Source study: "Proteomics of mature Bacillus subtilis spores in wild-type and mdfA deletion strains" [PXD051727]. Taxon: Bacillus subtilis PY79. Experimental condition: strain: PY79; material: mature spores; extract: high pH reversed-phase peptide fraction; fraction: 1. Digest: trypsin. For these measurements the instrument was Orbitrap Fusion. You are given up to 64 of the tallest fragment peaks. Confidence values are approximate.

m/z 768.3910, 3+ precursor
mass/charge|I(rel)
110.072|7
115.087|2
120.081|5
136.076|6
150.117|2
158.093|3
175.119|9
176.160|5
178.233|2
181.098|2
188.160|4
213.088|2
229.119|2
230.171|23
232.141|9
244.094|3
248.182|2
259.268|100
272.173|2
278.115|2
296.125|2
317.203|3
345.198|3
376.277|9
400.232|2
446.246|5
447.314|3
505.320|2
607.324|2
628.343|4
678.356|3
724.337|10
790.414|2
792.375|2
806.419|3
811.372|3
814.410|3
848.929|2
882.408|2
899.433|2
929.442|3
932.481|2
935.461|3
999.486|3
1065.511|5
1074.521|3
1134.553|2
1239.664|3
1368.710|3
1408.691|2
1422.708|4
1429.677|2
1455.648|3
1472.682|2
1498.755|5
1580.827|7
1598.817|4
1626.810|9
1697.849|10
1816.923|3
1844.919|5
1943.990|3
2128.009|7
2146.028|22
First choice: (tmt)-SEYDSAK(tmt)EEQAFVEGR [0.99]
Chemical formula: C94[13C]8H157N23[15N]2O35; Calculated monoisotopic mass: 2302.1483 Da; Mass error: +1.2 ppm; Protein: Transcription elongation factor GreA (greA, P80240); Neutral mass: 2302.151 Da; Cleavage: one end was not made by the enzyme; Residues the ladder does not order: Y3-D4, F12-V13
Labelled peaks:
120.081,imm(F)
136.076,imm(Y)
158.093,y1-NH3
175.119,y1
181.098,y3++
230.171,cleaved tag
232.141,y2
317.203,b1
446.246,b2
607.324,y5
678.356,y6
724.337,b4
790.414,y12++
806.419,y7
811.372,b5
848.929,b11++
882.408,b6
935.461,y8
1239.664,b7
1368.710,b8